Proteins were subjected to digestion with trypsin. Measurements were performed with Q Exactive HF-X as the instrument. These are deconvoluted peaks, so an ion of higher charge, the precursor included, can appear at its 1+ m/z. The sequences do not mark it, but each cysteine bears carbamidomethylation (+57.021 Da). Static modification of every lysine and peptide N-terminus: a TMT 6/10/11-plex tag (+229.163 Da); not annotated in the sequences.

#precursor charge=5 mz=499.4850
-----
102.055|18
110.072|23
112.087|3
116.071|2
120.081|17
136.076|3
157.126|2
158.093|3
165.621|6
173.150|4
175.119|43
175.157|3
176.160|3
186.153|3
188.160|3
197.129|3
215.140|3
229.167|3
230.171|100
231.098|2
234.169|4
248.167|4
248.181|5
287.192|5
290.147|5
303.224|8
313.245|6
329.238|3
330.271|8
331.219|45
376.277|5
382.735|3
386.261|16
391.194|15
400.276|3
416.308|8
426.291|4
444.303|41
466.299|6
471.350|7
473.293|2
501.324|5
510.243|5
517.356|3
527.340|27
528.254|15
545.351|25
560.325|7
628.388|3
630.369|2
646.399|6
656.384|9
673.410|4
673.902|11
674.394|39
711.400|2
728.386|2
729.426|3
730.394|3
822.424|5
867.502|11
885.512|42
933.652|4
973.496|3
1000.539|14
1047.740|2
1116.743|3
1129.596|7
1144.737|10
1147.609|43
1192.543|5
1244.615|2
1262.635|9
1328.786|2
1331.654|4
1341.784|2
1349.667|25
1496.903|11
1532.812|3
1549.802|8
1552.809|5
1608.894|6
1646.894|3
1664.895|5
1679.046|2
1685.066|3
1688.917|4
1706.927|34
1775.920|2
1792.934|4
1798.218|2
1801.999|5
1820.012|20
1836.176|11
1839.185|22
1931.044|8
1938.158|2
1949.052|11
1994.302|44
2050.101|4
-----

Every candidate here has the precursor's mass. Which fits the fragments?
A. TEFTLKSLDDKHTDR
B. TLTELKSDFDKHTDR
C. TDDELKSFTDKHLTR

B. Per candidate, the matched b and y ions number 8 for A, 20 for B and 2 for C.

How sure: 99%
What each peak is: 230.171 cleaved tag, 331.219 b1, 1147.609 y7, 175.119 y1, 885.512 y5, 444.303 b2, 674.394 b4, 1706.927 y10, 527.340 b3-H2O, 545.351 b3, 1349.667 y9, 110.072 imm(H), 1820.012 y11, 102.055 imm(E), 120.081 imm(F), 528.254 y4, 391.194 y3, 1000.539 y6, 1949.052 y12, 673.902 b8++, 867.502 y5-H2O, 1144.737 b6, 656.384 b4-H2O, 1262.635 y8, 1931.044 y12-H2O, 303.224 a1, 416.308 a2, 471.350 int. LK, 1129.596 y7-H2O, 560.325 int. KSD, 1608.894 b10, 646.399 a4, 510.243 y4-H2O, 1801.999 y11-H2O, 290.147 y2, 1331.654 y9-H2O, 2050.101 y13, 1688.917 y10-H2O, 673.410 int. LKSD, 426.291 b2-H2O, 517.356 a3, 112.087 imm(R-NH3), 197.129 int. LT-H2O, 158.093 y1-NH3, 1116.743 a6, 215.140 int. LT, 473.293 int. DK, 1328.786 b8-H2O, 231.098 int. TE, 711.400 int. DKHT, 1244.615 y8-H2O